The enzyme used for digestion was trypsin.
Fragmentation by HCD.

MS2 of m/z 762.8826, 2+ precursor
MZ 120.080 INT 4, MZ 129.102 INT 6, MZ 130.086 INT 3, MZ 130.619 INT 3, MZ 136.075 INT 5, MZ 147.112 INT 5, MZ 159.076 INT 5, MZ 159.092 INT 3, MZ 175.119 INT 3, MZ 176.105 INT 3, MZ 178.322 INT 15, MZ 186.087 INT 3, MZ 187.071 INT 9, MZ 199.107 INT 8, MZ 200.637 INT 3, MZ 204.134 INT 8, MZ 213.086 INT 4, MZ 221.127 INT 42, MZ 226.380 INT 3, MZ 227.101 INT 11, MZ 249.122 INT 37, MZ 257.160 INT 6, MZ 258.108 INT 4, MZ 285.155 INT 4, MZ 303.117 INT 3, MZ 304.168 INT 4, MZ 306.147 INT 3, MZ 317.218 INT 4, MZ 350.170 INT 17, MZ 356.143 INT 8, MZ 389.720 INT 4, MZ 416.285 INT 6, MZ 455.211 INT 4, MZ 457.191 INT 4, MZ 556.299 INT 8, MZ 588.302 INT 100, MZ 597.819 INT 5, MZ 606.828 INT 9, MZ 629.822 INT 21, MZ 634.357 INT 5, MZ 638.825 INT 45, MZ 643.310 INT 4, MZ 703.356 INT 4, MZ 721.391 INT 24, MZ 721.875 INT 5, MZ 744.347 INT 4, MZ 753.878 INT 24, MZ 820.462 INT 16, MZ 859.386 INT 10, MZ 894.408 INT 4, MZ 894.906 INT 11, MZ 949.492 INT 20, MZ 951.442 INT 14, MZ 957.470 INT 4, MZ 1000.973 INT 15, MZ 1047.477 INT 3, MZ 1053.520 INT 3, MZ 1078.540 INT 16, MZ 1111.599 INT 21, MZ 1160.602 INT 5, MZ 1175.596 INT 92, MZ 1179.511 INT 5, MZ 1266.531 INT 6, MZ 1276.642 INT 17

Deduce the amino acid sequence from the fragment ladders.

Given a precursor m/z of 762.8826 and a charge of 2+, the neutral mass equals 1523.751 Da.

y-ion ladder, read starting at the C-terminus, from H2O plus a proton (19.018):
y1 147.112: +128.094 = K
y2 204.134: +57.022 = G
y3 317.218: +113.084 = L/I
y4 416.285: +99.067 = V
y6 634.357: +218.072 = a gap, perhaps A + M(+15.99), or M + S
y7 721.391: +87.034 = S
y8 820.462: +99.071 = V
y9 949.492: +129.030 = E
y10 1078.540: +129.048 = E
y11 1175.596: +97.056 = P
y12 1276.642: +101.046 = T
Delta mass, final y ion to intact peptide (MH+): 248.12 = a gap, perhaps F + T

b-ion ladder, read starting at the N-terminus, from a single proton (1.007):
b2 249.122: +248.115 = a gap, perhaps F + T
b3 350.170: +101.048 = T

Putting the steps together: [248.115]TPEEVS[218.072]VLGK. This is not a full sequence. Leu and Ile weigh the same, so both are written L.

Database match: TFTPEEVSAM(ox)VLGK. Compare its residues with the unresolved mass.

248.115 = TF (calculated 248.116)
218.072 = AM(ox) (calculated 218.073)
The peptide's calculated mass is 1523.754 Da.

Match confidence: firm, 99%
Fragment assignments:
F immonium: 120.080
y1-H2O: 129.102
y1-NH3: 130.086
y1: 147.112
int SA: 159.076
int TP: 199.107
y2: 204.134
a2: 221.127
int PE: 227.101
b2: 249.122
y3: 317.218
b3: 350.170
int PEE: 356.143
y4: 416.285
int PEEV: 455.211
int TPEE: 457.191
y11-CH4SO²⁺: 556.299
y11²⁺: 588.302
y12-CH4SO²⁺: 606.828
y12-H2O²⁺: 629.822
y6: 634.357
y12²⁺: 638.825
y13-H2O²⁺: 703.356
y7: 721.391
precursor-H2O²⁺: 753.878
y8: 820.462
y9: 949.492
y10: 1078.540
y11-CH4SO: 1111.599
y11: 1175.596
y12: 1276.642